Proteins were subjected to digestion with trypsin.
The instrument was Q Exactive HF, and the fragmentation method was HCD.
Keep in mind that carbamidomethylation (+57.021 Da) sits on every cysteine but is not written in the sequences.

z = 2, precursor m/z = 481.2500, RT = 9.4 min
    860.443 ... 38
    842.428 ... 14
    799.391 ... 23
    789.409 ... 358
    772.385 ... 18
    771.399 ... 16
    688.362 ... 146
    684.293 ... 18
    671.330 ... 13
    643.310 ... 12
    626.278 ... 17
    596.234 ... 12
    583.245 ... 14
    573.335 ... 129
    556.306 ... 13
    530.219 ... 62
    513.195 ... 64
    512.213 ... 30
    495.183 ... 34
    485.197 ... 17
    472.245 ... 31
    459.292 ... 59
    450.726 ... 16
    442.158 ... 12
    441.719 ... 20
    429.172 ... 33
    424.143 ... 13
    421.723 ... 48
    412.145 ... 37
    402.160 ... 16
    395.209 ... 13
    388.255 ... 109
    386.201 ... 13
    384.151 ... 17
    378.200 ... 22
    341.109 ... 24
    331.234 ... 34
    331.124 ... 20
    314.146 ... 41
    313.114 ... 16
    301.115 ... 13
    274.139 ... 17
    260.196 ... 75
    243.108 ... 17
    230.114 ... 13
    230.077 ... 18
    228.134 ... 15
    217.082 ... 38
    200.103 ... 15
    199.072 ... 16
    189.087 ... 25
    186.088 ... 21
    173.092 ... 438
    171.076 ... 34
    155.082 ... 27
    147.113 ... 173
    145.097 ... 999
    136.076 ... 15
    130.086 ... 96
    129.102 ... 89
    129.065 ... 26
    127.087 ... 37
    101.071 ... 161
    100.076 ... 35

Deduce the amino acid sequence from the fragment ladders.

The uncharged mass of the precursor at m/z 481.2500 (2+) is 960.485 Da.

Take water plus a proton (19.018) as the start and read the y series from the C-terminus:
y1 147.113: +128.095 = K
y2 260.196: +113.083 = L/I
y3 331.234: +71.038 = A
y4 388.255: +57.021 = G
y5 459.292: +71.037 = A
y6 573.335: +114.043 = N
y7 688.362: +115.027 = D
y8 789.409: +101.047 = T
y9 860.443: +71.034 = A
Gap between the last y ion and the whole peptide (MH+): 101.05 = T

b-ion ladder, read starting at the N-terminus, from a single proton (1.007):
b2 173.092: +172.085 = a gap that could be A + T
b3 274.139: +101.047 = T

Spectrum assigned to TATDNAGAIK (calc. 960.488 Da). The ladders do not distinguish L from I.

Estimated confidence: near certain
Matched peaks:
internal-AG-CO: 101.071
internal-AG: 129.065
y1-H2O: 129.102
y1-NH3: 130.086
a2: 145.097
y1: 147.113
b2-H2O: 155.082
b2: 173.092
internal-NA: 186.088
internal-TD-CO: 189.087
internal-TD-H2O: 199.072
internal-AGA: 200.103
internal-TD: 217.082
internal-DN: 230.077
internal-NAG: 243.108
y2: 260.196
b3: 274.139
internal-DNA: 301.115
internal-TDN-H2O: 313.114
internal-NAGA: 314.146
internal-TDN: 331.124
y3: 331.234
y8-H2O++: 386.201
y4: 388.255
y8++: 395.209
internal-ATDN: 402.160
y9-H2O++: 421.723
y5: 459.292
prec-H2O++: 472.245
b5-H2O: 485.197
y6-NH3: 556.306
y6: 573.335
y7-NH3: 671.330
b8-H2O: 684.293
y7: 688.362
y8-H2O: 771.399
y8-NH3: 772.385
y8: 789.409
y9-H2O: 842.428
y9: 860.443